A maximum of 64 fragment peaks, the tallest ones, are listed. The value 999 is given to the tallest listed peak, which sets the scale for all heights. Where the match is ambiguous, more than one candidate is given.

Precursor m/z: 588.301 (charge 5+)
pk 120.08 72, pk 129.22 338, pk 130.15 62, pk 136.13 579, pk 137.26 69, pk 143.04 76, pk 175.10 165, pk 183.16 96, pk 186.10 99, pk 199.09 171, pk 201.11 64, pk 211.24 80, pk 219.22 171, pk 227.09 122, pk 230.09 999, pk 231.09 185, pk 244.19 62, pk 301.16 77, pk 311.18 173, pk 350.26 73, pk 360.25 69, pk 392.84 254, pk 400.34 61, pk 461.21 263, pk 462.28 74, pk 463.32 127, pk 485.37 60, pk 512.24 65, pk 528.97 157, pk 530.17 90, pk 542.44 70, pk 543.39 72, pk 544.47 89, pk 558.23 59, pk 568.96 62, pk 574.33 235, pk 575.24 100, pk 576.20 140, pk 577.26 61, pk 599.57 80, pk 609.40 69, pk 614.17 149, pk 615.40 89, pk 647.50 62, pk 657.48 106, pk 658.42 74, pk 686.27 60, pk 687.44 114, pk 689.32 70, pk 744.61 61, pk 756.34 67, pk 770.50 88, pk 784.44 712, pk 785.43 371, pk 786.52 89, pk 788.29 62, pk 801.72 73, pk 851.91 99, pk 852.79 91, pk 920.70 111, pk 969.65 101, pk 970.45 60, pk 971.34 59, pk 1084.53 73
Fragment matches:
175.10  y1 +R
360.25  y3 +GK
461.21  y4 +T
574.33  y5 +L
687.44  y6 +L
784.44  y7 +P
392.84  y7^2
969.65  y9 +GK
485.37  y9^2
599.57  y11^2 +LD
770.50  y14^2 +VDK
851.91  y15^2 +Y
920.70  y16^2 +H
614.17  y16^3
311.18  b2 +YM(ox)
136.13  imm(Y)
462.28  y4 isotope
575.24  y5 isotope
785.43  y7 isotope
970.45  y9 isotope
Proposed peptide: YM(ox)PESM(ox)DIVHYVDKLDGKPLLTGKR
Conf.: 99%
PTMs: oxidation on M2 and oxidation on M6 | Elemental formula: C130H209N33O40S2 | Intensity explained: 44% | Protein's organism: Escherichia coli | Precursor neutral mass: 2936.469 Da

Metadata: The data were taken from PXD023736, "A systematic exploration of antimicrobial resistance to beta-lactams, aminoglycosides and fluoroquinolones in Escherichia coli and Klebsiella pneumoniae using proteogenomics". The origin of the sample is Escherichia coli. Conditions of this sample: material: cell pellet; medium: Mueller-Hinton II broth; time: overnight culture. Protein cleavage by trypsin. These are HCD spectra acquired on Orbitrap Fusion Lumos. Fragment tolerance: 0.5 m/z.